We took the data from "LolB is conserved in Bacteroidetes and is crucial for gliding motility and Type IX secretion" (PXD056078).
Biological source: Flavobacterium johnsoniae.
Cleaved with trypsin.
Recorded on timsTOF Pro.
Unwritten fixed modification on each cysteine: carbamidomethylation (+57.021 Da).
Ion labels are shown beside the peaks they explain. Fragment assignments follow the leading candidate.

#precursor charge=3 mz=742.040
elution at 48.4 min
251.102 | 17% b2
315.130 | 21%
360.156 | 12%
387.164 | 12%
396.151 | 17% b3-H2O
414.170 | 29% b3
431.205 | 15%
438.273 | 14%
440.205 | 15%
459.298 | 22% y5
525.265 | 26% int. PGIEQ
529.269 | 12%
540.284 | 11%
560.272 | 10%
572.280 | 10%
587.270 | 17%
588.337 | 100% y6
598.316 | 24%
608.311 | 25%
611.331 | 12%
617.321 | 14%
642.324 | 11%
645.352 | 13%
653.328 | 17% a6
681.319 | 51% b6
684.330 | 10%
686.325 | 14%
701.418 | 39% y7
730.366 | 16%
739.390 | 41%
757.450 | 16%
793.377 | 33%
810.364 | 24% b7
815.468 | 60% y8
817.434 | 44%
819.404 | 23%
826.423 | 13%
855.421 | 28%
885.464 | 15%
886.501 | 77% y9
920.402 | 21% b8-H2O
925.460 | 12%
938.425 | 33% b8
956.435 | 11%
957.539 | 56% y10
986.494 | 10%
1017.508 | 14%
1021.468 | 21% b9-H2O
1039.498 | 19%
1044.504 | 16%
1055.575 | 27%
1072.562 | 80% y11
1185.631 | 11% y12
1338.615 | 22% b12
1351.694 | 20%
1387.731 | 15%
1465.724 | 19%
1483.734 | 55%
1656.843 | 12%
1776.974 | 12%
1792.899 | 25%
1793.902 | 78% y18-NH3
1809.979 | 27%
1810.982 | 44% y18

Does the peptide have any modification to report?
Yes: deamidation on N11.

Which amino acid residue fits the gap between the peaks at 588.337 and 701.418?
The residue mass of leucine or isoleucine (L/I) is 113.084, which matches the gap of 113.081.

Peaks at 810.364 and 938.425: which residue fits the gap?
The spacing of 128.061 matches glutamine (Q), whose residue mass is 128.059.

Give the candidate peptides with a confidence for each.
YSYPGIEQTLN[Deamidated]AANLEAAVAK
Match probability: 0.99
Other possibilities: none close

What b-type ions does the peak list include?
b2, b3, b6, b7, b8 and b12.

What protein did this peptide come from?
RagB/SusD domain protein (Fjoh_0404, A5FMX2), residues 453 to 473.

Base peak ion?
The ion y6 gives the peak at m/z 588.337; it corresponds to the last 6 residues (EAAVAK), charge 1+.